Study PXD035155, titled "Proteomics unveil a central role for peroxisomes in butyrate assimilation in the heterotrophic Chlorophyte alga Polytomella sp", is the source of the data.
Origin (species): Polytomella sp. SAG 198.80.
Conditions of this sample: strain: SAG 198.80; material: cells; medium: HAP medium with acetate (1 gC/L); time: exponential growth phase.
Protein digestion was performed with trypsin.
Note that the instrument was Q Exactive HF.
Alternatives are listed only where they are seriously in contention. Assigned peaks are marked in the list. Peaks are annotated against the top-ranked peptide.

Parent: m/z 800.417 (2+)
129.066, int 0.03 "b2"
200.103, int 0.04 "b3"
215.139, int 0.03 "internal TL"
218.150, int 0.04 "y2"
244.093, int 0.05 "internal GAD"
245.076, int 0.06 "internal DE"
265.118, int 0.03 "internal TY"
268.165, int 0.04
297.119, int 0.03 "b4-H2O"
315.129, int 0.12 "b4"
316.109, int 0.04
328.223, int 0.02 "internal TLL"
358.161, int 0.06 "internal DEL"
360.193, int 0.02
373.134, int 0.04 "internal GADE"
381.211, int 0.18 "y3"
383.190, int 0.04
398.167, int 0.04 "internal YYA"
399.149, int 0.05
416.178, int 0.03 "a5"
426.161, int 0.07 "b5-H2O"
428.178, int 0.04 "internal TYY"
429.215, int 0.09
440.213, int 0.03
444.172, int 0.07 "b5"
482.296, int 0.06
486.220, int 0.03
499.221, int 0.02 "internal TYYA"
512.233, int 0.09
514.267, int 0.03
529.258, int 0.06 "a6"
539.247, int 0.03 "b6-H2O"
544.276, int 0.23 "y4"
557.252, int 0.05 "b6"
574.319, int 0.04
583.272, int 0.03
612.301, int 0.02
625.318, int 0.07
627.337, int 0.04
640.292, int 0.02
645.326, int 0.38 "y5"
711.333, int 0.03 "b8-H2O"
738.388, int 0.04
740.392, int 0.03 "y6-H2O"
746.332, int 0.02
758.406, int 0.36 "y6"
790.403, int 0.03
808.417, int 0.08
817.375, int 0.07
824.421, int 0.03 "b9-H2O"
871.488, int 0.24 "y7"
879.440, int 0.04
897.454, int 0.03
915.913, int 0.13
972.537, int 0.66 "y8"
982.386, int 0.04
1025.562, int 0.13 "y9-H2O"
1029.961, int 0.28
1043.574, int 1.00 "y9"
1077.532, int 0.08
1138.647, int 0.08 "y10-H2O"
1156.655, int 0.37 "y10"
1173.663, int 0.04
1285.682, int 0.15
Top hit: AGADELATLLTYYAK
Posterior probability: 99%
Competing matches: none
Molecular formula: C73H114N16O24
Matched intensity: 73%
Cleavages seen: 12 of 14
Order taken from the database: A1-G2, A14-K15